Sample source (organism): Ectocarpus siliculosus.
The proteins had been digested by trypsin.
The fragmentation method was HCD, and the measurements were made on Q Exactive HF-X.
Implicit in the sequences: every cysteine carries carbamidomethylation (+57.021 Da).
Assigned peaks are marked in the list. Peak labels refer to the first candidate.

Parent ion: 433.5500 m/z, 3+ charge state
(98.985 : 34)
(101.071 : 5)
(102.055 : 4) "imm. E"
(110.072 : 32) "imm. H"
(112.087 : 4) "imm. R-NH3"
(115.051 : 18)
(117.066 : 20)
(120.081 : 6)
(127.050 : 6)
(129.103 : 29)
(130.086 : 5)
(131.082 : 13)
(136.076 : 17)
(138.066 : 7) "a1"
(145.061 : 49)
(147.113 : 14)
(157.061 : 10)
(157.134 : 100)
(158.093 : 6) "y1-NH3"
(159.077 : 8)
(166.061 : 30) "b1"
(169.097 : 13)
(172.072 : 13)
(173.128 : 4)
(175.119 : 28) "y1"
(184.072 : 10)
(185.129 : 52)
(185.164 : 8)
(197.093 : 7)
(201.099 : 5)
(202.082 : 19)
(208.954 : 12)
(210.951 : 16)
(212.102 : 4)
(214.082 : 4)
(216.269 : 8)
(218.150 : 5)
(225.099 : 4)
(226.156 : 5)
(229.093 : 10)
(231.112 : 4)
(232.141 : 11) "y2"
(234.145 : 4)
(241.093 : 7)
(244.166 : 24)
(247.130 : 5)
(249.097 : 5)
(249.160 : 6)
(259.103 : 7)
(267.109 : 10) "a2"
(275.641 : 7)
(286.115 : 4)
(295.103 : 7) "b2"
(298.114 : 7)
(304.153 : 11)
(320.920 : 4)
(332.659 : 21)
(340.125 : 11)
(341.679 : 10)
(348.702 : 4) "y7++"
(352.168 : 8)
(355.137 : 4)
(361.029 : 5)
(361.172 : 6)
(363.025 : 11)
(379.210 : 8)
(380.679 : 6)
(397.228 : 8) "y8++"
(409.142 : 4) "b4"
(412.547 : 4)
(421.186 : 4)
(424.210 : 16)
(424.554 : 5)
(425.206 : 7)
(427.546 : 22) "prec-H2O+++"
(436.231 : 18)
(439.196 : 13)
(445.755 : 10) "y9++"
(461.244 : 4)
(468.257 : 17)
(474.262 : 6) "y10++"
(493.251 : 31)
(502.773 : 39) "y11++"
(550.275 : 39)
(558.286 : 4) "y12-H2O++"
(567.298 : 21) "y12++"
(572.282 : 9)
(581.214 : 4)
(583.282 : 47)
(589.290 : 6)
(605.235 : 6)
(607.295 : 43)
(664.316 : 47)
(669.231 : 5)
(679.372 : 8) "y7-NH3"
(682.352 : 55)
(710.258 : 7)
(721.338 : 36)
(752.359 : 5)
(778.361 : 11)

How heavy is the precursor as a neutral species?
Subtract 1.00728 from the m/z and multiply the result by 3: 1297.628 Da.

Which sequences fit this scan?
[Formyl]-HEGGPPPGGRPGR
Assignment confidence: high

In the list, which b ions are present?
b1, b2 and b4.

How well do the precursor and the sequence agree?
Error +0.5 ppm vs. calculated m/z 433.5498.